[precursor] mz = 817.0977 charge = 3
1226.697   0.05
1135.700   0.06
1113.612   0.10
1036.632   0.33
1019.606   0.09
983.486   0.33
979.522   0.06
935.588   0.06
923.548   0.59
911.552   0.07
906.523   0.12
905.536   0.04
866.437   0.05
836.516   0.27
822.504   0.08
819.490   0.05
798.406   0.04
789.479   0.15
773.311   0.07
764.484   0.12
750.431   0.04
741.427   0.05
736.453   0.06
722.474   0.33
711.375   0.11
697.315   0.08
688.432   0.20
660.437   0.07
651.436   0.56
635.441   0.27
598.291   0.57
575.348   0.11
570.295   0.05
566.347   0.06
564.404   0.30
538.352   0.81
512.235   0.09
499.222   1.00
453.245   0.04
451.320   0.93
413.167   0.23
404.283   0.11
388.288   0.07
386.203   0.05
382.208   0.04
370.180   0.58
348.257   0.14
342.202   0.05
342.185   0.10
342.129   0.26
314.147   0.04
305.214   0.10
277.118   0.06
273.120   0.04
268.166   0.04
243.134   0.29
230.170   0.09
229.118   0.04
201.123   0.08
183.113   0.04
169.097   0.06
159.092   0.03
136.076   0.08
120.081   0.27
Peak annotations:
- 451.320: y1+ +K[TMTpro]
- 564.404: y2+ +L
- 635.441: y3+ +A
- 764.484: y4+ +E
- 911.552: y5+ +F
- 1113.612: y7+ +SD
- 1226.697: y8+ +I
- 342.129: b3+ +[Acetyl]-SDP
- 413.167: b4+ +A
- 512.235: b5+ +V
- 697.315: b7+ +NA
- 268.166: PAV internal
- 314.147: NAQ internal
- 382.208: PAVN internal
- 453.245: PAVNA internal
- 120.081: imm F
- 305.214: whole tag
Peptide: [Acetyl]-SDPAVNAQLDGIISDFEALK[TMTpro]
Confidence: 0.99
Alternative assignments: none
Modifications: acetylation on the N-terminus and a TMTpro tag on K20; Elemental formula: C102[13C]7H174N24[15N]2O37; Precursor error: +0.2 ppm; Intensity explained: 27%; Cleavages seen: 11 of 19; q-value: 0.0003; Protein match: Septin-9 (Septin9, A6HL12); Residues whose order the peaks leave open: S1-P3, N6-A7, Q8-I12, S14-D15

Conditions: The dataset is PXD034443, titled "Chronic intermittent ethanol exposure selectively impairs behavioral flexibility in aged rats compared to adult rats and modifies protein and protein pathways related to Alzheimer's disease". Sample organism: Rattus norvegicus. Sample conditions: material: hippocampus; time: young adult (8 weeks old at start); tmt mix: ethanol gavage and water gavage rats; fraction: 16. Proteolysis: trypsin. The measurements were made on Q Exactive HF.